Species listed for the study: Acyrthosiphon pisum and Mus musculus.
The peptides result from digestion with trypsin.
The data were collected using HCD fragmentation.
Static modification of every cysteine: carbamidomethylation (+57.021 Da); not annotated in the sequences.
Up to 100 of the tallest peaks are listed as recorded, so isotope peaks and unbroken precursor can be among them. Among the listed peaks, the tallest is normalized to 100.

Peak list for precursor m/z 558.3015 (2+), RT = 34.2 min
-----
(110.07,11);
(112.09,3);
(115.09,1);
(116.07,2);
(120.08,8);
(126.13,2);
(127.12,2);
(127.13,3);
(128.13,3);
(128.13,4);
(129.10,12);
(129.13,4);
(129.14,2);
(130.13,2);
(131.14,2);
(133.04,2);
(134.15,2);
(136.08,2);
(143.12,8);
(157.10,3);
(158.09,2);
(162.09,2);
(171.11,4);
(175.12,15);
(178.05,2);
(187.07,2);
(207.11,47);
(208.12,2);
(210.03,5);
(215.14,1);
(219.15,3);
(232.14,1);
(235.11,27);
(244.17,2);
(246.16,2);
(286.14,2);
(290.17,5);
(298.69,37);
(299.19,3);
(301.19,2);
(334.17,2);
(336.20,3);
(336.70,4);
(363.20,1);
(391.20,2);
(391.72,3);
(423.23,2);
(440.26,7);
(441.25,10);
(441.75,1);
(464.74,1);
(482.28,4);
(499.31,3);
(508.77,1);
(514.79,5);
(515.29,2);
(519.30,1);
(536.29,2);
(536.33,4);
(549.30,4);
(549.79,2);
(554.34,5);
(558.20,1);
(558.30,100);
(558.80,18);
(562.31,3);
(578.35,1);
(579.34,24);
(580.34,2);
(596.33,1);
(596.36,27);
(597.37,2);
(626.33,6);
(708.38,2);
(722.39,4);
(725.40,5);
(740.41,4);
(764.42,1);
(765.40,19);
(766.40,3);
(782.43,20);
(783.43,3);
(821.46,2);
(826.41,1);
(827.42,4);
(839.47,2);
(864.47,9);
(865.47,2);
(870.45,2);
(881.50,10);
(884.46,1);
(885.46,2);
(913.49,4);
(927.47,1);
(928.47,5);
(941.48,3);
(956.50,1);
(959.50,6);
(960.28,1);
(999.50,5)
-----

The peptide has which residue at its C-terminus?
R, that is, arginine.

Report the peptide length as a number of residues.
Residue count: 10.

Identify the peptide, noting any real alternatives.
{"SFVGEPPRAR": "99%"}

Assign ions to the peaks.
precursor(2+) 558.30, a2 207.11, y5(2+) 298.69, b2 235.11, y5 596.36, y5-NH3 579.34, y7 782.43, y7-NH3 765.40, precursor(2+) 13C 558.80, y1 175.12, internal VG-CO 129.10, y8(2+) 441.25, y8 881.50, y8-NH3 864.47, imm(F) 120.08, y9(2+) 514.79, y5-NH3(2+) 290.17, precursor-H2O(2+) 549.30, y4-NH3 482.28, a9 913.49, y5(2+) 13C 299.19, imm(R-NH3) 112.09, y4 499.31, y7 13C 783.43, y7(2+) 391.72, y7-NH3 13C 766.40, b9 941.48, internal VG 157.10, y5 13C 597.37, b3 334.17, y2 246.16, y1-NH3 158.09, y9(2+) 13C 515.29, b4 391.20, internal VGE 286.14, b8 870.45, y6-NH3 708.38, y5-NH3 13C 580.34, a2 13C 208.12, y8-NH3 13C 865.47, internal GE 187.07, y8(2+) 13C 441.75, y6(2+) 363.20, y7-H2O 764.42